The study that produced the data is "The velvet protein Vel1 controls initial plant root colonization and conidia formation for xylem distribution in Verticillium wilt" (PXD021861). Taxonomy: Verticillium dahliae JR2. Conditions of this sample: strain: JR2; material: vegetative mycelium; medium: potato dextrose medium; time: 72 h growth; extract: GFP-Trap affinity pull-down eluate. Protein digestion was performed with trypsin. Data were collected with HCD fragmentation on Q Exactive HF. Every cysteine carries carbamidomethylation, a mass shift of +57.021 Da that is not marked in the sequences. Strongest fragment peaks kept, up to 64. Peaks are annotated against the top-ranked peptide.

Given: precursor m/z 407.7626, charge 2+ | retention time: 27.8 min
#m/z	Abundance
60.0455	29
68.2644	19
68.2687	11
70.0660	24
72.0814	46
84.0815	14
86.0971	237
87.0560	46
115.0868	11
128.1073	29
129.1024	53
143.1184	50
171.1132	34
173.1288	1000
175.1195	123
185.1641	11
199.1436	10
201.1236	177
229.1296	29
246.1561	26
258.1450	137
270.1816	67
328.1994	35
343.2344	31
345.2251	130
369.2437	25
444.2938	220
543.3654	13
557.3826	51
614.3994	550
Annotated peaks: 175.1195 = y1 +R | 246.1561 = y2 +A | 345.2251 = y3 +V | 444.2938 = y4 +V | 557.3826 = y5 +L | 614.3994 = y6 +G | 201.1236 = b2 +SL | 258.1450 = b3 +G | 229.1296 = y2-NH3 | 328.1994 = y3-NH3 | 60.0455 = a1 | 173.1288 = a2 | 143.1184 = int LG-CO | 171.1132 = int LG | 199.1436 = int VV | 270.1816 = int GLV | 72.0814 = Imm-V | 86.0971 = Imm-L/I
Hits: {"SLGLVVAR": "near certain"}
PTMs: none
Precursor mass error: +4.2 ppm
Bond coverage: 6 of 7
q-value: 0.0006
From protein: Sm domain-containing protein (BJF96_g10157, A0A2J8CNW5)
Location: 107-114
Taxon: Verticillium dahliae
Measured neutral mass: 813.511 Da